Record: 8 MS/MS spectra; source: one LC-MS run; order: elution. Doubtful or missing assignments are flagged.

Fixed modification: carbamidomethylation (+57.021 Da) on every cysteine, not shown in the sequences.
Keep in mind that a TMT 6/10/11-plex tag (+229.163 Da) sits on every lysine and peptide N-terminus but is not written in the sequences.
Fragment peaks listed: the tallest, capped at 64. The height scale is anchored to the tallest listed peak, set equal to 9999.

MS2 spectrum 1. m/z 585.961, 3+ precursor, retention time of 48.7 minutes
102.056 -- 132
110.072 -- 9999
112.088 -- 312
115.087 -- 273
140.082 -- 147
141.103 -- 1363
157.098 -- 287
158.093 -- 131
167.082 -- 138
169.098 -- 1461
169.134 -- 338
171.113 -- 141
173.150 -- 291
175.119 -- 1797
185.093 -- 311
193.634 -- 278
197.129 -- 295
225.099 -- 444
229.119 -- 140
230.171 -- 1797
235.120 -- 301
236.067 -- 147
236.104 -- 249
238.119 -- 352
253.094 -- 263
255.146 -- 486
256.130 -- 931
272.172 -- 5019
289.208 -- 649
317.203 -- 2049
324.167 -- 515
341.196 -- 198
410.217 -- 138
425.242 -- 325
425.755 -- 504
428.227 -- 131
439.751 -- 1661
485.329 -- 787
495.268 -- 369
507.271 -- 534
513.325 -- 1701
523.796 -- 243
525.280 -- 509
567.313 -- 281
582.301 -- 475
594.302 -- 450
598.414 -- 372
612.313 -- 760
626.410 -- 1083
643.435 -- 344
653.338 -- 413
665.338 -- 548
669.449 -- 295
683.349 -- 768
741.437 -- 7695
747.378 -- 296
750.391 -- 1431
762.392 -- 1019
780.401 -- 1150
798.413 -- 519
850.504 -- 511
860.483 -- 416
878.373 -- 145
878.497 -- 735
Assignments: none
Best hit: not identified
Observed mass: 1754.861 Da

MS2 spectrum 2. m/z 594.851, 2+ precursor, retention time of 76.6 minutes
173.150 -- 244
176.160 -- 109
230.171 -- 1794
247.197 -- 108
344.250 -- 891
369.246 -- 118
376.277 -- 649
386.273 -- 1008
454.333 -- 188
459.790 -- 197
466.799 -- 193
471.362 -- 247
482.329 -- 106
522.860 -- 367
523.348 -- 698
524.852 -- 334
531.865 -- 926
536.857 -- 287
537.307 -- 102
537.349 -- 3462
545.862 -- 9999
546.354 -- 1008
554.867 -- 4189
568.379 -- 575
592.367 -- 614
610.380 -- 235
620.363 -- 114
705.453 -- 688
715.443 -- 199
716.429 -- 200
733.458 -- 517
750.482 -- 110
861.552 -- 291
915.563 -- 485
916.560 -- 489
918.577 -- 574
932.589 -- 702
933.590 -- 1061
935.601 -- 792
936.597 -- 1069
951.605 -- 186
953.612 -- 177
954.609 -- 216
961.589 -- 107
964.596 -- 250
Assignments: none
Best hit: not identified
Observed mass: 1187.687 Da

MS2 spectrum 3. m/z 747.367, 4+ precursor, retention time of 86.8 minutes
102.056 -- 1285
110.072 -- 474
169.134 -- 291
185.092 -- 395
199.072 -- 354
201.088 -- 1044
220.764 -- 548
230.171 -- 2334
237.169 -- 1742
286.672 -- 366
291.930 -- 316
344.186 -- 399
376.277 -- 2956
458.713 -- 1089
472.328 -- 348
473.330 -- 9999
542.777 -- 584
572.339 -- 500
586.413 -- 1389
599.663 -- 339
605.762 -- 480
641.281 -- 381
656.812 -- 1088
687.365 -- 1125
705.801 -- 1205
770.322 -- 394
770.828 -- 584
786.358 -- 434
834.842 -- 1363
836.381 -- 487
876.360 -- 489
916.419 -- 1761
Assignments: none
Best hit: no peptide assigned
Observed mass: 2985.439 Da

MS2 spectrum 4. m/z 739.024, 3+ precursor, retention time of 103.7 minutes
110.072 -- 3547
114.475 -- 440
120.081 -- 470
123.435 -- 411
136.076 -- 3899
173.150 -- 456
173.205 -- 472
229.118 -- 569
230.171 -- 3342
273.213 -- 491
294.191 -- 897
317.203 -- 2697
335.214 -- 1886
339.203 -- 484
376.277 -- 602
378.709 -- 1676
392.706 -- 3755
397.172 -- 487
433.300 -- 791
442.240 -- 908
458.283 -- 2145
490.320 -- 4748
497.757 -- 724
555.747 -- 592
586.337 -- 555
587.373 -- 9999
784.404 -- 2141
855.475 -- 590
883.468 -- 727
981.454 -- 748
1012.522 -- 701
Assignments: none
Best hit: unknown
Observed mass: 2214.050 Da

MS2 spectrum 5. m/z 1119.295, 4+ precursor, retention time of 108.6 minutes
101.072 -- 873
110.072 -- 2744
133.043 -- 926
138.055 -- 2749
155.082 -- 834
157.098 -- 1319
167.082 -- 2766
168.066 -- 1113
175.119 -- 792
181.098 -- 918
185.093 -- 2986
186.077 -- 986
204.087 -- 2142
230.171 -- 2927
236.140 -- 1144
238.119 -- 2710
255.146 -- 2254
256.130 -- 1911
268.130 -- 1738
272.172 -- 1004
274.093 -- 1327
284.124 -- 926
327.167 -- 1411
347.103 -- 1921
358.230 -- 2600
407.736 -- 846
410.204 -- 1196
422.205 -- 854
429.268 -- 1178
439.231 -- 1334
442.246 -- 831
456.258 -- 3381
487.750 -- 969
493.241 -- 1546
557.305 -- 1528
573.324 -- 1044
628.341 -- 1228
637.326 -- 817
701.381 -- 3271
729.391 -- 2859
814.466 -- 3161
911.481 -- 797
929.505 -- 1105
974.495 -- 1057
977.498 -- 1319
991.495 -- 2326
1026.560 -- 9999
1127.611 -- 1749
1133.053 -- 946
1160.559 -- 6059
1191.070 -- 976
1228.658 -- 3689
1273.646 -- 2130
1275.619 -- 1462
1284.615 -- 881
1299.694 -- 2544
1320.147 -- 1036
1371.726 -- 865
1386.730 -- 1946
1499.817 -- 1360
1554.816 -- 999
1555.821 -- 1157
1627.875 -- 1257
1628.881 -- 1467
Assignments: none
Best hit: no reliable match
Observed mass: 4473.151 Da

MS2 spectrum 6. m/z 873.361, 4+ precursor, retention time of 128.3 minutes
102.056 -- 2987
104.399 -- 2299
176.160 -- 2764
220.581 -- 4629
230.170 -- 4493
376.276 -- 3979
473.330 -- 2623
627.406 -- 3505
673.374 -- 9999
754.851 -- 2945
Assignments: none
Best hit: no reliable match
Observed mass: 3489.415 Da

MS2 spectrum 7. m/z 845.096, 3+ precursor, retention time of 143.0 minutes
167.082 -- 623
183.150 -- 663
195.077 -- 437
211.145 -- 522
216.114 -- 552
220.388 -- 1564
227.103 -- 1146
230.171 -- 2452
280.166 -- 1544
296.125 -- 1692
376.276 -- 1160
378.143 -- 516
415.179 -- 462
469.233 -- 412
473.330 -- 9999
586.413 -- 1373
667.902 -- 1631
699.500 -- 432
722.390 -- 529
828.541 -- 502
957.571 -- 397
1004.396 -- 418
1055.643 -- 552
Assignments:
m/z 183.150: internal IP-CO
m/z 211.145: internal IP
m/z 230.171: whole tag
m/z 376.276: y1
m/z 473.330: y2
m/z 586.413: y3
m/z 957.571: y6
Best hit: IREQMS[Phospho]ES[Phospho]ILSFHIPK
Reliability: leaning
Lower-ranked matches: IREQMS[Phospho]ESILS[Phospho]FHIPK [doubtful]; IREQMSES[Phospho]ILS[Phospho]FHIPK [doubtful]
Observed mass: 2532.266 Da

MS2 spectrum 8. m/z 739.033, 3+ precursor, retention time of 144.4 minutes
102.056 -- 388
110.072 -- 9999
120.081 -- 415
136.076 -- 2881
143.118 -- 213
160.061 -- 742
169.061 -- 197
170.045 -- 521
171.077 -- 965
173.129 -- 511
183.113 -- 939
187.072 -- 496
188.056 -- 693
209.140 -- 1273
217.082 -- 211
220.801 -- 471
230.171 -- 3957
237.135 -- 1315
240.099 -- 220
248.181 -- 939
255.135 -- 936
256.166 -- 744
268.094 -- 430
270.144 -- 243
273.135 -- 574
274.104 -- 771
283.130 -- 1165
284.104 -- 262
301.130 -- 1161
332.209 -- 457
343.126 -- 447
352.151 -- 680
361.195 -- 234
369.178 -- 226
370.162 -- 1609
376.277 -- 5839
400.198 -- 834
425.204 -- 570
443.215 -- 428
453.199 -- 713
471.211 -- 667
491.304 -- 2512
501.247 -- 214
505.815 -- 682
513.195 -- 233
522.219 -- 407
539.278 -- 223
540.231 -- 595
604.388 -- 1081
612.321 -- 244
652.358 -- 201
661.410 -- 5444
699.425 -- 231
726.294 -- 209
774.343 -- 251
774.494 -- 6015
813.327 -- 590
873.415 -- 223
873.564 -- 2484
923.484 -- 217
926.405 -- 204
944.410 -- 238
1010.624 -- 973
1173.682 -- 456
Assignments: none
Best hit: unidentified
Observed mass: 2214.077 Da

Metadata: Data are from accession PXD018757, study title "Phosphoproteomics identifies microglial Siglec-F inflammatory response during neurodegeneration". organism=Mus musculus. Experimental condition: method: TMT labelled, phosphopeptide enrichment, LC-MS/MS. The digestion used trypsin. The technique used to fragment the peptides was HCD.